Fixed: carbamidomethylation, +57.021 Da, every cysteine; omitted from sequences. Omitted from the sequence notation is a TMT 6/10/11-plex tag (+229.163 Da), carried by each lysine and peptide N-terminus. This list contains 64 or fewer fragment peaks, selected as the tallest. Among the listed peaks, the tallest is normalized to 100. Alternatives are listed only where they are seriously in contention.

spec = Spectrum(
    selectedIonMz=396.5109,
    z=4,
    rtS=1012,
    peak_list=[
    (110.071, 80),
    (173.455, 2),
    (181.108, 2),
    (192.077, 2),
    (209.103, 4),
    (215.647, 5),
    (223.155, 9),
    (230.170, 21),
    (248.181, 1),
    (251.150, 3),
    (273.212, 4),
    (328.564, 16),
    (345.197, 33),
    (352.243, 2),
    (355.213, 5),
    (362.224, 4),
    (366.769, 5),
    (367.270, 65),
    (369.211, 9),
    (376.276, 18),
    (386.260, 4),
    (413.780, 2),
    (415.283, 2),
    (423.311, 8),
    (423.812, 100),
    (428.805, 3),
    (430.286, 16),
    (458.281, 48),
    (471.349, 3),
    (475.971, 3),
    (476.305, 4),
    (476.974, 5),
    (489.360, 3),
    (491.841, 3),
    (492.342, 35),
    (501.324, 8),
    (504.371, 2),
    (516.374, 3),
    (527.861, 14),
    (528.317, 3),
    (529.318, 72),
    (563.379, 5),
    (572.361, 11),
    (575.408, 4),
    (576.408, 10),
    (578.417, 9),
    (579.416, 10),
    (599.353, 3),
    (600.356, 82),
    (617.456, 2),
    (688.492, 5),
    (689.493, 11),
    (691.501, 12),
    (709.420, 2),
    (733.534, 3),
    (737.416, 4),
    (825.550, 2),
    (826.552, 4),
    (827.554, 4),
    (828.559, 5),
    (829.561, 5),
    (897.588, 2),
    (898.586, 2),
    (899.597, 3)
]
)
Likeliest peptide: DIAAHIKK (confidence 99%)
Theoretical neutral mass: 1582.0175 Da | Precursor mass error: -1.9 ppm | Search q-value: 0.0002 | Order taken from the database: none
Ion assignments: 423.81: y(3)++, 600.36: b(4)+, 110.07: imm(H), 529.32: b(3)+, 367.27: y(2)++, 458.28: b(2)+, 492.34: y(4)++, 345.20: b(1)+, 230.17: whole tag, 376.28: y(1)+, 430.29: a(2)+, 328.56: y(4)+++, 527.86: y(5)++, 572.36: a(4)+, 223.16: internal-HI-CO, 369.21: b(5)++, 501.32: a(3)+, 563.38: y(6)++, 737.42: b(5)+, 209.10: internal-AH, 251.15: internal-HI, 471.35: internal-IK, 733.53: y(2)+, 352.24: y(5)+++, 709.42: a(5)+, 181.11: internal-AH-CO

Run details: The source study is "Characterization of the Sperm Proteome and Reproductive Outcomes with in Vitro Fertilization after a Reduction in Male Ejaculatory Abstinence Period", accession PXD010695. Sampled organism(s): Homo sapiens. Recorded for this sample: material: sperm from semen; clinical group: normal. Proteolysis was carried out with trypsin. Tandem mass spectra were obtained on Orbitrap Fusion by means of HCD fragmentation.